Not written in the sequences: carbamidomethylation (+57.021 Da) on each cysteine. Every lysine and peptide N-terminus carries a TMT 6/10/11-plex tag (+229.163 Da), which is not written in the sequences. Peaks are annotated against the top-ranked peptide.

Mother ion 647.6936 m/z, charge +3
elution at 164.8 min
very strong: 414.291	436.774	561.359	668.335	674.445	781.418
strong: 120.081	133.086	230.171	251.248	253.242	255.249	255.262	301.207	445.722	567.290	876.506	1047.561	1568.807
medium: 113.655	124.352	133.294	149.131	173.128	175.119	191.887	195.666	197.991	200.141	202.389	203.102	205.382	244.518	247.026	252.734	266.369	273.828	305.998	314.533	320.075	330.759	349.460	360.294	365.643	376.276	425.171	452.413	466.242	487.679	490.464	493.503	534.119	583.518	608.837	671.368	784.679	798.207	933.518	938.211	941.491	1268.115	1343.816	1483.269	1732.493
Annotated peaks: 175.119 is y1 +R | 466.242 is y4 +GFS | 567.290 is y5 +T | 668.335 is y6 +T | 781.418 is y7 +L | 301.207 is b1 +A | 414.291 is b2 +I | 561.359 is b3 +F | 674.445 is b4 +L | 876.506 is b6 +SD | 933.518 is b7 +G | 1047.561 is b8 +N | 120.081 is immonium F | 230.171 is intact tag
Match: AIFLSDGNILTTGFSR
Probability: 0.99
PTMs: only the fixed ones
Elemental formula: C85[13C]4H142N21[15N]O26
Cleavages seen: 12 of 15
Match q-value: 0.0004
Measured neutral mass: 1940.059 Da

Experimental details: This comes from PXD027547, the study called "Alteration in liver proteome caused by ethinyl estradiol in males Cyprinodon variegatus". The sample was sourced from Cyprinodon variegatus. The sample: run type: fraction series; material: liver; sex: male; TMT mix: 5 ethinyl estradiol 100 ng/L pools and 5 solvent control (DMSO) pools; time: 7 days exposure. Enzyme: trypsin. Spectra from LTQ Orbitrap Elite.